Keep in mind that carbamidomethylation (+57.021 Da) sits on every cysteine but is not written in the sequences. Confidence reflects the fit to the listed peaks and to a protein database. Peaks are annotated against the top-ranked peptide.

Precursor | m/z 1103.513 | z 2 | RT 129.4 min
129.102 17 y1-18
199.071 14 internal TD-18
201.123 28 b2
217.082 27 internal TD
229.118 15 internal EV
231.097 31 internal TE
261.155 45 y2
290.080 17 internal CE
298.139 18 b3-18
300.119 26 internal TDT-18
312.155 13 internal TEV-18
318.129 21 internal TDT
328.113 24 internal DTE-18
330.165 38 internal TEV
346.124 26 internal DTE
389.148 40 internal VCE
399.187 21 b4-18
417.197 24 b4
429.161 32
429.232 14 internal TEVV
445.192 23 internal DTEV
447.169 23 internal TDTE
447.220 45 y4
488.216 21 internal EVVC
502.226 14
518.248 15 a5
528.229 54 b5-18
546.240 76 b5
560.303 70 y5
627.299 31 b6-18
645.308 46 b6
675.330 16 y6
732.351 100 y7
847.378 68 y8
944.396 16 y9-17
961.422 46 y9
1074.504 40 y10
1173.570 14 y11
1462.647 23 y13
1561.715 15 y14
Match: VTDTEVVCEVLNN[+0.9840]GDLGENK
Reliability: 0.99
Calculated mass: 2205.0107 Da; Share of listed intensity explained: 96%; Backbone bonds with an ion: 14 of 19; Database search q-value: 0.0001; Order not shown by the fragments: V1-T2, D3-T4, C8-E9, G17-E18, N19-K20

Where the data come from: The study's record names Candida albicans and Proteus mirabilis HI4320. Sample details: strain: HI4320; medium: KBM cell culture medium; treatment: none (unconditioned medium); time: 5 h. The protein sample was treated with trypsin for digestion. Instrument | Q Exactive HF.